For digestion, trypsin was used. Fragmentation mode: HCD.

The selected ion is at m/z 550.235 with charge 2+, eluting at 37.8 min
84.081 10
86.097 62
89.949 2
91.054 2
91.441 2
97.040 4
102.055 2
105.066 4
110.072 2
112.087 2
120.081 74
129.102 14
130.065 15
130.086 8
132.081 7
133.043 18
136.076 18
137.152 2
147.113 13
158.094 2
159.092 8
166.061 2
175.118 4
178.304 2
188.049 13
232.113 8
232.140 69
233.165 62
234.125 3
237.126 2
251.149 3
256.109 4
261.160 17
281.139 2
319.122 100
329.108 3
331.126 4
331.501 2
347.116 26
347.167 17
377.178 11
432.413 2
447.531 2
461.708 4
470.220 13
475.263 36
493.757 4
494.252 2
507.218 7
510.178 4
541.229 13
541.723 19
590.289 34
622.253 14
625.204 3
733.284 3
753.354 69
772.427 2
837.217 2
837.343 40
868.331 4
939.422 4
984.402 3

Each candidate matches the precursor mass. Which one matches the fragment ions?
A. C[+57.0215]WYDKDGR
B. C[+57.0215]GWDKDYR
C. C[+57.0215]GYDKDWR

A, i.e. C[+57.0215]WYDKDGR.

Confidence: 0.99
Peak identities:
* 84.081 = imm K-NH3
* 112.087 = imm R-NH3
* 133.043 = a(1)
* 136.076 = imm Y
* 158.094 = y(1)-NH3
* 159.092 = imm W
* 175.118 = y(1)
* 232.140 = y(2)
* 319.122 = a(2)
* 329.108 = b(2)-H2O
* 347.116 = b(2)
* 347.167 = y(3)
* 377.178 = y(6) 2+
* 461.708 = y(7)-NH3 2+
* 470.220 = y(7) 2+
* 475.263 = y(4)
* 510.178 = b(3)
* 541.229 = p-H2O 2+
* 541.723 = p-NH3 2+
* 590.289 = y(5)
* 625.204 = b(4)
* 753.354 = y(6)
* 868.331 = b(6)
* 939.422 = y(7)